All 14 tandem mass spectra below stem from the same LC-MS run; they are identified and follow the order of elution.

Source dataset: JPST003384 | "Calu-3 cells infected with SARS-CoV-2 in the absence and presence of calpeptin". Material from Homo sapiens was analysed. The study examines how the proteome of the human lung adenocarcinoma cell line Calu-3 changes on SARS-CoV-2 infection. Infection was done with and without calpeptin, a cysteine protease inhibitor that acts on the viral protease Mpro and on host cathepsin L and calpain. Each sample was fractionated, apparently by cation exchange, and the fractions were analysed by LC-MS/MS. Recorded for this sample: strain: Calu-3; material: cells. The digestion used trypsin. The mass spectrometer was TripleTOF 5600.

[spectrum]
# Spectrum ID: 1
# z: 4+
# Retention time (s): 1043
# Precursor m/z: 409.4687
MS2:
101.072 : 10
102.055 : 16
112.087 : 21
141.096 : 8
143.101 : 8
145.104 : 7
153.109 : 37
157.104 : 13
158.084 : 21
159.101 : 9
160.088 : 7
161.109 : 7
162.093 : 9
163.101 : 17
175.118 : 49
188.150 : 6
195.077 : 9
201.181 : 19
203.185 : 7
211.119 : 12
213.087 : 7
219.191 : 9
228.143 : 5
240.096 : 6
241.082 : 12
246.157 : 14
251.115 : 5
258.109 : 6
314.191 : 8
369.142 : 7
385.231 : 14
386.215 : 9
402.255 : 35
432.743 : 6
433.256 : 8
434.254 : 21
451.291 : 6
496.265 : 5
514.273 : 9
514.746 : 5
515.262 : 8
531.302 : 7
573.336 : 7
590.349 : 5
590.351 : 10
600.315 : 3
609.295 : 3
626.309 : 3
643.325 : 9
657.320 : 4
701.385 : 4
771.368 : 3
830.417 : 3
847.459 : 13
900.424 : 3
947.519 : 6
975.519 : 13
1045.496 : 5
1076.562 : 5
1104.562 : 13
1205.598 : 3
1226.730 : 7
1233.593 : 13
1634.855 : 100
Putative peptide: (+304.21)-ERQEQEEARR
Reliability: 99%
Competing matches: nothing close
Calculated mass: 1633.8439 Da
Error: +1.1 ppm
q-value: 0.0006
Protein match: Src substrate cortactin (CTTN, Q14247)
Position in protein: 380-389
Neutral mass: 1633.846 Da
Peak identities:
175.118: y1 +R
402.255: y3 +AR
531.302: y4 +E
1045.496: y8
434.254: b1 +(+304.21)-E
590.351: b2 +R
847.459: b4 +QE
975.519: b5 +Q
1104.562: b6 +E
1233.593: b7 +E
314.191: y2-NH3
385.231: y3-NH3
514.273: y4-NH3
643.325: y5-NH3
771.368: y6-NH3
900.424: y7-NH3
514.746: y8-NH3^2
573.336: b2-NH3
701.385: b3-NH3
830.417: b4-NH3
947.519: a5
1076.562: a6
1205.598: a7
1634.855: prec
101.072: imm(Q)
102.055: imm(E)
112.087: imm(R-NH3)

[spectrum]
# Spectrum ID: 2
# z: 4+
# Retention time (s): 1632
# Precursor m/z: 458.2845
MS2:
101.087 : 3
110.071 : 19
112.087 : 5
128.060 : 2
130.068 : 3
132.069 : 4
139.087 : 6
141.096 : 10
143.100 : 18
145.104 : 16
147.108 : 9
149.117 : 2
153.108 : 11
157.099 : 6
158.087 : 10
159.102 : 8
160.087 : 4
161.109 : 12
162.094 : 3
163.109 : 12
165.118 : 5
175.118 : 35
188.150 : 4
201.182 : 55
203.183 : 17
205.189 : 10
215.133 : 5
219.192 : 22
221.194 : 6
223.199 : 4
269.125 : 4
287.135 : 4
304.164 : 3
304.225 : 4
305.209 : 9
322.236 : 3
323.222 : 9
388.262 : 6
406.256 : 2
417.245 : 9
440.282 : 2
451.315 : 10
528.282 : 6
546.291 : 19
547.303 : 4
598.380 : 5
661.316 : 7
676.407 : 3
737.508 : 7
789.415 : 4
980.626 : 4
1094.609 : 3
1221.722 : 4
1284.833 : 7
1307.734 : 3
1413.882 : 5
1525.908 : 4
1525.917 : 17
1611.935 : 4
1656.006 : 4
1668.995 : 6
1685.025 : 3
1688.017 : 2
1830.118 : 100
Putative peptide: (+304.21)-K(+304.21)K(+304.21)DELER
Reliability: 99%
Competing matches: nothing close
Calculated mass: 1829.1139 Da
Error: -2.7 ppm
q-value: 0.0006
Protein match: Small ribosomal subunit protein uS7 (RPS5, P46782)
Position in protein: 192-198
Neutral mass: 1829.109 Da
Peak identities:
175.118: y1 +R
304.164: y2 +E
417.245: y3 +L
546.291: y4 +E
661.316: y5 +D
547.303: y6^2 +K(+304.21)
737.508: b1 +(+304.21)-K(+304.21)
1284.833: b3 +K(+304.21)D
1413.882: b4 +E
1656.006: b6 +LE
287.135: y2-NH3
528.282: y4-H2O
1830.118: prec
112.087: imm(R-NH3)

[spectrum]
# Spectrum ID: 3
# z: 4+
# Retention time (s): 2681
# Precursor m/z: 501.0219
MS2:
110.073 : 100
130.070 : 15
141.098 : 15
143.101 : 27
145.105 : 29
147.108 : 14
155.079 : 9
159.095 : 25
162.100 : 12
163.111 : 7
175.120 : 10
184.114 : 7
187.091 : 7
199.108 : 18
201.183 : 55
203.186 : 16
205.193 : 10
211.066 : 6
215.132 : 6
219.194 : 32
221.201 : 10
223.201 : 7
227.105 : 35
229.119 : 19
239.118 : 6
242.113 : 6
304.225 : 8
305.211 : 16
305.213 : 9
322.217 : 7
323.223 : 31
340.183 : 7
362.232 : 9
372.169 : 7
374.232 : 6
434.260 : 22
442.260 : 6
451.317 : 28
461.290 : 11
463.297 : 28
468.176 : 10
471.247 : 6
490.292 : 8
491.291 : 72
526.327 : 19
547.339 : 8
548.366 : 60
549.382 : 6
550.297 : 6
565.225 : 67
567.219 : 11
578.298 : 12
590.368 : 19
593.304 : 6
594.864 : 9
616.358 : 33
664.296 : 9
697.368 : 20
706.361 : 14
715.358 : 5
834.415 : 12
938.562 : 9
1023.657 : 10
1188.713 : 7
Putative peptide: (+304.21)-WVPEITHHC(+45.99)PK(+304.21)
Reliability: 99%
Competing matches: nothing close
Calculated mass: 2000.0586 Da
Error: -0.0 ppm
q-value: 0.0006
Protein match: Cell division control protein 42 homolog (CDC42, P60953)
Position in protein: 97-107
Neutral mass: 2000.058 Da
Peak identities:
451.317: y1 +K(+304.21)
548.366: y2 +P
697.368: y3 +C(+45.99)
834.415: y4 +H
593.304: y7^2 +ITH
706.361: y9^2 +PE
471.247: y9^3
491.291: b1 +(+304.21)-W
590.368: b2 +V
463.297: a1
340.183: internal PEI
110.073: imm(H)
159.095: imm(W)
305.211: intact tag

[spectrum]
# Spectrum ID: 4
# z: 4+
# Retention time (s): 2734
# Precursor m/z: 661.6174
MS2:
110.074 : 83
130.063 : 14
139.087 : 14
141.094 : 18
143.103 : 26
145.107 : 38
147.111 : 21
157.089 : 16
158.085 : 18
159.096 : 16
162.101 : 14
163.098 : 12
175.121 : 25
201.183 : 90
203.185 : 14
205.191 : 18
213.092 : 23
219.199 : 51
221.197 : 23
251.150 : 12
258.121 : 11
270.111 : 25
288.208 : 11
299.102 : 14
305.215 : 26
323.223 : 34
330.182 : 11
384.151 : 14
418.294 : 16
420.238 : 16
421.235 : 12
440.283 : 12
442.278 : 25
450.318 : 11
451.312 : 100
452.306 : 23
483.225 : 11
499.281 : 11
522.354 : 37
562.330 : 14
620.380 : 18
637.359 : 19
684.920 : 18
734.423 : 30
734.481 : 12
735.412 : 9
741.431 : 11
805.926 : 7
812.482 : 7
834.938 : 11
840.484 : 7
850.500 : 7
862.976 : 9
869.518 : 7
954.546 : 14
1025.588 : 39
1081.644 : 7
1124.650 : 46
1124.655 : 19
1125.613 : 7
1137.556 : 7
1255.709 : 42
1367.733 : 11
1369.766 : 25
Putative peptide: (+304.21)-NRHEIAVMLLEGGANPDAK(+304.21)
Reliability: 99%
Competing matches: nothing close
Calculated mass: 2642.4424 Da
Error: -0.7 ppm
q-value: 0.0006
Protein match: 26S proteasome non-ATPase regulatory subunit 10 (PSMD10, O75832)
Position in protein: 117-135
Neutral mass: 2642.440 Da
Peak identities:
451.312: y1 +K(+304.21)
522.354: y2 +A
734.423: y4 +PD
421.235: b4^2
954.546: b5 +I
1025.588: b6 +A
1124.650: b7 +V
1255.709: b8 +M
741.431: b10^2 +LL
862.976: b13^2 +EGG
110.074: imm(H)
305.215: intact tag

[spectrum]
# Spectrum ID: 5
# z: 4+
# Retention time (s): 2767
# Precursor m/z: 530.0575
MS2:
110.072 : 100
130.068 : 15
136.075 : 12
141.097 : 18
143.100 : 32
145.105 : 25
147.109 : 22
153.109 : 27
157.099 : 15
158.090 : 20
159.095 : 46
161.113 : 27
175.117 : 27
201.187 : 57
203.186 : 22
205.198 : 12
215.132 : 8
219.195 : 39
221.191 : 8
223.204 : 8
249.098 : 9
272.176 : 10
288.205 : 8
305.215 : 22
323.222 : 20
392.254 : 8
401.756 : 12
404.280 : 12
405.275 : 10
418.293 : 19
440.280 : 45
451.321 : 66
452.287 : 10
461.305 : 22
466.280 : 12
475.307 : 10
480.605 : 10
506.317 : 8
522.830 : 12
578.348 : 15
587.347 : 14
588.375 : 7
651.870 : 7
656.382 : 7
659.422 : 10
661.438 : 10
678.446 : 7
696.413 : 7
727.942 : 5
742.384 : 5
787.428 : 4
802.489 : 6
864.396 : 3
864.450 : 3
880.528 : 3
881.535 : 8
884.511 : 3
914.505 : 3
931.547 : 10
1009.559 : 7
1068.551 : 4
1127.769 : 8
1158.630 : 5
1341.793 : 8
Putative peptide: (+304.21)-RILDEIEEHNIK(+304.21)
Reliability: 99%
Competing matches: nothing close
Calculated mass: 2116.2102 Da
Error: -4.4 ppm
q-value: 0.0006
Protein match: Septin-2 (SEPTIN2, Q15019)
Position in protein: 198-209
Neutral mass: 2116.201 Da
Peak identities:
451.321: y1 +K(+304.21)
678.446: y3 +NI
461.305: b1 +(+304.21)-R
401.756: b4^2 +ILD
931.547: b5 +E
466.280: b5^2
522.830: b6^2 +I
587.347: b7^2 +E
651.870: b8^2 +E
480.605: b9^3 +H
578.348: b7-H2O^2
110.072: imm(H)
305.215: intact tag

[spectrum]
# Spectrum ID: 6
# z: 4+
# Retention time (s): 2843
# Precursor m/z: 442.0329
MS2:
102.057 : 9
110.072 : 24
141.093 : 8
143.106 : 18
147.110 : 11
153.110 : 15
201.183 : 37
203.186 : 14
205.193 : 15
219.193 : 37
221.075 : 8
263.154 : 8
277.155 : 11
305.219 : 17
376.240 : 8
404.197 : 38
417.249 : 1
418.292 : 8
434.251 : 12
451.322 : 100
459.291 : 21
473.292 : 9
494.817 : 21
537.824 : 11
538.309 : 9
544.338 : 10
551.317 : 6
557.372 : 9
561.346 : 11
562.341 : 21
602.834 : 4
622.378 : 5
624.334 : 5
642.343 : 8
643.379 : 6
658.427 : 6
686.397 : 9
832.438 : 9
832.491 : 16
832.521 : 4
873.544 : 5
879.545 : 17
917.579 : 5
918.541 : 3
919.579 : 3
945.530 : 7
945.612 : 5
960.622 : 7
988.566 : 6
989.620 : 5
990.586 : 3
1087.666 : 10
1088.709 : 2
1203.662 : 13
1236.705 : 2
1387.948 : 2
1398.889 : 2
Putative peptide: (+304.21)-IRELTAVVQK(+304.21)
Reliability: 95%
Competing matches: nothing close
Calculated mass: 1764.1083 Da
Error: -3.3 ppm
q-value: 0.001
Protein match: Small ribosomal subunit protein uS3 (RPS3, P23396)
Position in protein: 66-75
Neutral mass: 1764.102 Da
Peak identities:
451.322: y1 +K(+304.21)
418.292: b1 +(+304.21)-I
917.579: b5
459.291: b5^2
494.817: b6^2 +A
1087.666: b7 +V
544.338: b7^2
562.341: y2-NH3
557.372: b2-NH3

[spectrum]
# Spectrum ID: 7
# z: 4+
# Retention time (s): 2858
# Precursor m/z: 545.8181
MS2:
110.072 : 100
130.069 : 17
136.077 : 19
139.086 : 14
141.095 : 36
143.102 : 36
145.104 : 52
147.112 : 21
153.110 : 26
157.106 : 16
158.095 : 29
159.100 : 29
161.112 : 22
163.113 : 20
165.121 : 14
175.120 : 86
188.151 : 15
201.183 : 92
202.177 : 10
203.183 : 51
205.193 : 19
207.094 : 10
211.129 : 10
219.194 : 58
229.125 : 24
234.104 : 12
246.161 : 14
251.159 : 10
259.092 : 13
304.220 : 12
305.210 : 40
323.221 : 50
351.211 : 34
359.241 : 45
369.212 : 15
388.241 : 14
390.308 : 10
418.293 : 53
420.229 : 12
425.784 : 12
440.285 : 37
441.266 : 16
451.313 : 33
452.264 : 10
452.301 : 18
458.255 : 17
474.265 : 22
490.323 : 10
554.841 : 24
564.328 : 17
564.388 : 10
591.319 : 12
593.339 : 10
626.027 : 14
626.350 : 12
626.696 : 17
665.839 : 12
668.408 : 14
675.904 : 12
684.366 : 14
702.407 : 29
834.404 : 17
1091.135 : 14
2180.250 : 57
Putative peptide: (+304.21)-LK(+304.21)EELEEARDIAR
Reliability: 99%
Competing matches: nothing close
Calculated mass: 2179.2422 Da
Error: +0.5 ppm
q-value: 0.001
Protein match: Eukaryotic translation initiation factor 4 gamma 1 (EIF4G1, Q04637)
Position in protein: 880-892
Neutral mass: 2179.243 Da
Peak identities:
175.120: y1 +R
359.241: y3 +IA
474.265: y4 +D
351.211: y6^2 +AR
665.839: y11^2
418.293: b1 +(+304.21)-L
490.323: b3^2 +K(+304.21)E
554.841: b4^2 +E
675.904: b6^2 +LE
157.106: y1-H2O
158.095: y1-NH3
229.125: y4-NH3^2
684.366: y6-NH3
390.308: a1
2180.250: prec
305.210: intact tag

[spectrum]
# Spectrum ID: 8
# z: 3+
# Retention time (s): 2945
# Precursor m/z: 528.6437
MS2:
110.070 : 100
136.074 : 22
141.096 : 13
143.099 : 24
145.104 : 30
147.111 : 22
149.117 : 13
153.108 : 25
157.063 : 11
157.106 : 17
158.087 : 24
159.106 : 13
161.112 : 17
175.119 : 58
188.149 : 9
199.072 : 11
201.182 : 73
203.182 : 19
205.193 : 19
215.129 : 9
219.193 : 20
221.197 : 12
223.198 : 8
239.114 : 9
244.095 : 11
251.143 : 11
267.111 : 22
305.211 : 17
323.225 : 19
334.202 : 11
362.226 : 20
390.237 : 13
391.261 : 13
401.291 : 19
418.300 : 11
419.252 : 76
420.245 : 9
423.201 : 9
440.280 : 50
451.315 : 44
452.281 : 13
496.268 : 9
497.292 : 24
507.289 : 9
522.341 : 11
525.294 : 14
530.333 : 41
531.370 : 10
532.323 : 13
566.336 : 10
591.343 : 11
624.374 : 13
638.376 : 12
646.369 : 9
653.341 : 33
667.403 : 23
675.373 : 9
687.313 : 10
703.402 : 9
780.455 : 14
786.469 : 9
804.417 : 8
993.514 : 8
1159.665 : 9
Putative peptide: (+304.21)-NLNGTLHELLR
Reliability: 99%
Competing matches: nothing close
Calculated mass: 1582.9098 Da
Error: -0.3 ppm
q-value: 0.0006
Protein match: Delta-1-pyrroline-5-carboxylate synthase (ALDH18A1, P54886)
Position in protein: 202-212
Neutral mass: 1582.909 Da
Peak identities:
175.119: y1 +R
401.291: y3 +LL
530.333: y4 +E
334.202: y5^2 +H
419.252: b1 +(+304.21)-N
703.402: b4 +LNG
391.261: a1
110.070: imm(H)

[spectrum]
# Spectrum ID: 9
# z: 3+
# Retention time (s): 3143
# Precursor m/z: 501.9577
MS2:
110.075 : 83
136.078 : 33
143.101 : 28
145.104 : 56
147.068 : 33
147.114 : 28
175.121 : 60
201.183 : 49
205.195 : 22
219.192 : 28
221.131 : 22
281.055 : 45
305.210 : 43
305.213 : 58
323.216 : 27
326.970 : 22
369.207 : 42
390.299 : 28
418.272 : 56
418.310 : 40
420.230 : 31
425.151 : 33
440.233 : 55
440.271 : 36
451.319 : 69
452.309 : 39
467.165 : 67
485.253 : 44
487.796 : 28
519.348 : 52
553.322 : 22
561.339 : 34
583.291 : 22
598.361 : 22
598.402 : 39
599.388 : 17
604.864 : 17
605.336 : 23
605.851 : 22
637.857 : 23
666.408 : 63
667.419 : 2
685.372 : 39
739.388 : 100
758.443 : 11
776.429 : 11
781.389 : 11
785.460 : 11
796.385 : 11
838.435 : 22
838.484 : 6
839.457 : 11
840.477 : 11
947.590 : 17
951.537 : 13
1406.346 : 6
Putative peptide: (+304.21)-LTFVGELAHGR
Reliability: 99%
Competing matches: nothing close
Calculated mass: 1502.8512 Da
Error: +0.0 ppm
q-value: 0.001
Protein match: Endoplasmic reticulum mannosyl-oligosaccharide 1,2-alpha-mannosidase (MAN1B1, Q9UKM7)
Position in protein: 507-517
Neutral mass: 1502.851 Da
Peak identities:
175.121: y1 +R
440.233: y4 +AHG
553.322: y5 +L
739.388: y7 +GE
519.348: b2 +(+304.21)-LT
666.408: b3 +F
951.537: b6 +VGE
390.299: a1
305.213: intact tag

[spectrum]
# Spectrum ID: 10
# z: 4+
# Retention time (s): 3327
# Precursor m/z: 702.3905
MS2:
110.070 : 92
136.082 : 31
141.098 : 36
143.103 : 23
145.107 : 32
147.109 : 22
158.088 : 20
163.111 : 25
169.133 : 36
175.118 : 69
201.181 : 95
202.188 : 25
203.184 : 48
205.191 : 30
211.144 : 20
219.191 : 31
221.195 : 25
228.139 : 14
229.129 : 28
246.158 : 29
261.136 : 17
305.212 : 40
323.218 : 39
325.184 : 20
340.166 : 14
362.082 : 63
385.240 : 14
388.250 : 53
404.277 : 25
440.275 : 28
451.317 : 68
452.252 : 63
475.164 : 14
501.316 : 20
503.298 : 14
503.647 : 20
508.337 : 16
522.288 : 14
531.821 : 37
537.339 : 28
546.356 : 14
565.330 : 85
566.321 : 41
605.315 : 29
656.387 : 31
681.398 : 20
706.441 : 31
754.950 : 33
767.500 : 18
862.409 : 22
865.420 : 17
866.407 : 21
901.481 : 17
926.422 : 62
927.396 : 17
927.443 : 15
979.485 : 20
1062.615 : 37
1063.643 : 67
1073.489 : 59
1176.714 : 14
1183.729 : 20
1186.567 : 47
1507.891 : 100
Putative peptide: (+304.21)-M(+15.99)IPC(+45.99)DFLIPVQTQHPIRK(+304.21)
Reliability: 99%
Competing matches: nothing close
Calculated mass: 2805.5317 Da
Error: +0.4 ppm
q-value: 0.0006
Protein match: Glucose-6-phosphate isomerase (GPI, P06744)
Position in protein: 401-418
Neutral mass: 2805.533 Da
Peak identities:
451.317: y1 +K(+304.21)
1183.729: y7
656.387: y8^2 +Q
1507.891: y10 +PV
503.298: y10^3
452.252: b1 +(+304.21)-M(+15.99)
565.330: b2 +I
926.422: b5 +PC(+45.99)D
1073.489: b6 +F
1186.567: b7 +L
862.409: b5-CH4SO
537.339: a2
362.082: internal PC(+45.99)D
110.070: imm(H)
305.212: intact tag

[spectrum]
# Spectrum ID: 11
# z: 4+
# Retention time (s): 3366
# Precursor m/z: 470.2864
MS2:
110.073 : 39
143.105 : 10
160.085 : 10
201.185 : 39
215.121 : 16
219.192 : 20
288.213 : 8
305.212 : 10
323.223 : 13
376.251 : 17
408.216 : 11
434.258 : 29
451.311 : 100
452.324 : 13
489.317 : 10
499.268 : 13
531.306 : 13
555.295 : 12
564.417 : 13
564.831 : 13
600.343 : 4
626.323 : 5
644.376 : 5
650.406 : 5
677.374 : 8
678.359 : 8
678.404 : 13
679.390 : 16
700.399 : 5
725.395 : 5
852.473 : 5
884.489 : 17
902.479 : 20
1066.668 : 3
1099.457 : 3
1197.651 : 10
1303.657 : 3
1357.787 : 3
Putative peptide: (+304.21)-EPFHSILSVLK(+304.21)
Reliability: 98%
Competing matches: nothing close
Calculated mass: 1877.1236 Da
Error: -3.8 ppm
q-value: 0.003
Protein match: NAD(P)H-hydrate epimerase (NAXE, Q8NCW5)
Position in protein: 198-208
Neutral mass: 1877.116 Da
Peak identities:
451.311: y1 +K(+304.21)
434.258: b1 +(+304.21)-E
531.306: b2 +P
408.216: b4^2 +FH
902.479: b5 +S
564.831: b7^2 +IL
499.268: b6-H2O^2
1197.651: b8-H2O
110.073: imm(H)
305.212: intact tag

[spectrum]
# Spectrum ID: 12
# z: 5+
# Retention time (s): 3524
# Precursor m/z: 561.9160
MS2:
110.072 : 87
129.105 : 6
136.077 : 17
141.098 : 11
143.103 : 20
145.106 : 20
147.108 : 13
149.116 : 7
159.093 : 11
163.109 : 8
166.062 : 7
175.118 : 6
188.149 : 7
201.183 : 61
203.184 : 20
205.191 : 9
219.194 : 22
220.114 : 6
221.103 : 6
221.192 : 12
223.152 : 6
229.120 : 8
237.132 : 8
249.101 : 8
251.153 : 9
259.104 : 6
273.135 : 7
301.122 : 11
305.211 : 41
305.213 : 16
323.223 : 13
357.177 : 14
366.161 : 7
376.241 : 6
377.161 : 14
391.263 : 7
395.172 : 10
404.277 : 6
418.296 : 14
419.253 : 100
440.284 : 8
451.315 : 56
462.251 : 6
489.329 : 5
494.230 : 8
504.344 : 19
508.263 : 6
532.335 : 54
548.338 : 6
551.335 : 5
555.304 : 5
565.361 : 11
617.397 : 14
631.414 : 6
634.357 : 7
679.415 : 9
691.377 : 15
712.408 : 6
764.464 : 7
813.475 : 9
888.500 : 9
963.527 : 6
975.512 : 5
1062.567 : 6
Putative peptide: (+304.21)-NLVEQHIQDIVVHYTFNK(+304.21)
Reliability: 90%
Competing matches: nothing close
Calculated mass: 2804.5435 Da
Error: +0.1 ppm
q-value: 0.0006
Protein match: Dolichyl-diphosphooligosaccharide--protein glycosyltransferase subunit 1 (RPN1, P04843)
Position in protein: 415-432
Neutral mass: 2804.544 Da
Peak identities:
451.315: y1 +K(+304.21)
565.361: y2 +N
813.475: y4 +TF
419.253: b1 +(+304.21)-N
532.335: b2 +L
631.414: b3 +V
888.500: b5 +EQ
691.377: b9^2
548.338: y2-NH3
391.263: a1
504.344: a2
229.120: internal VE
237.132: internal VH
357.177: internal VEQ
494.230: internal VEQH
110.072: imm(H)
136.077: imm(Y)
305.211: intact tag

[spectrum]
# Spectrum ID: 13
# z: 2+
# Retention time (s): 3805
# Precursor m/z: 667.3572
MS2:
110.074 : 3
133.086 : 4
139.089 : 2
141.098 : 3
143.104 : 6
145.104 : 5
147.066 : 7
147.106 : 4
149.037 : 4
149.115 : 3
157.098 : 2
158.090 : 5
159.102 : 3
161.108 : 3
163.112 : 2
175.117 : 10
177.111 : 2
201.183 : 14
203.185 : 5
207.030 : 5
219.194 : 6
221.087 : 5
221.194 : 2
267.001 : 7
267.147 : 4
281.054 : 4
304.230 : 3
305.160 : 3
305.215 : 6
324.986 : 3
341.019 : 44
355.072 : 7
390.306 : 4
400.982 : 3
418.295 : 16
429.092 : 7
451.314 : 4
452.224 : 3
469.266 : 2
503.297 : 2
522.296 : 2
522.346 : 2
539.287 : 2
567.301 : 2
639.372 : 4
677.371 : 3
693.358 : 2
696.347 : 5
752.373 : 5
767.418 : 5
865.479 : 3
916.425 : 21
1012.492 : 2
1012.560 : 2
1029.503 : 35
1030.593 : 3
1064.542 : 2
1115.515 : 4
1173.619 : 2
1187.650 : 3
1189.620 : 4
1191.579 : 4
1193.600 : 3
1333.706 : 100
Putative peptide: (+304.21)-LC(+45.99)QGLFFR
Reliability: 99%
Competing matches: nothing close
Calculated mass: 1332.6989 Da
Error: +0.7 ppm
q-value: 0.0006
Protein match: Hypoxia up-regulated protein 1 (HYOU1, Q9Y4L1)
Position in protein: 804-811
Neutral mass: 1332.700 Da
Peak identities:
175.117: y1 +R
639.372: y5
767.418: y6 +Q
916.425: y7 +C(+45.99)
418.295: b1 +(+304.21)-L
567.301: b2 +C(+45.99)
752.373: b4 +QG
158.090: y1-NH3
305.160: y2-NH3
452.224: y3-NH3
390.306: a1
1333.706: prec
305.215: intact tag

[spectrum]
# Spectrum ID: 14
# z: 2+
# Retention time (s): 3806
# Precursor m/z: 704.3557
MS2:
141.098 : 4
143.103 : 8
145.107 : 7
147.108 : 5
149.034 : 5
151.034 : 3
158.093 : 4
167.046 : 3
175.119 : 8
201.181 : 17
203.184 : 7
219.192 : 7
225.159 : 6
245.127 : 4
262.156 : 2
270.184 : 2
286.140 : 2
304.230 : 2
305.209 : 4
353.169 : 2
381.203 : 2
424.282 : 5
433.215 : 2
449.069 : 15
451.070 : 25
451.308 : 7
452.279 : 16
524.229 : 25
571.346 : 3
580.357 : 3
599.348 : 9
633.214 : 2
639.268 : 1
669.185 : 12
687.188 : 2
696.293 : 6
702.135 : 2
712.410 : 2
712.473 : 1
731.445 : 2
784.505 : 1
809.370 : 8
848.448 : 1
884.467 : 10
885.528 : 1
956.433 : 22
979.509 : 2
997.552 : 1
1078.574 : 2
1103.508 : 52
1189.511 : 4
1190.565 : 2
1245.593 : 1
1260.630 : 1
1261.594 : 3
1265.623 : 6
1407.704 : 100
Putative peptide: (+304.21)-FFLGDLC(+45.99)SR
Reliability: 99%
Competing matches: nothing close
Calculated mass: 1406.6993 Da
Error: -1.8 ppm
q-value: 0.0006
Protein match: Sterol-4-alpha-carboxylate 3-dehydrogenase, decarboxylating (NSDHL, Q15738)
Position in protein: 80-88
Neutral mass: 1406.697 Da
Peak identities:
175.119: y1 +R
262.156: y2 +S
524.229: y4 +LC(+45.99)
639.268: y5 +D
696.293: y6 +G
809.370: y7 +L
956.433: y8 +F
452.279: b1 +(+304.21)-F
599.348: b2 +F
884.467: b5 +LGD
997.552: b6 +L
158.093: y1-NH3
245.127: y2-NH3
424.282: a1
571.346: a2
1407.704: prec
286.140: internal LGD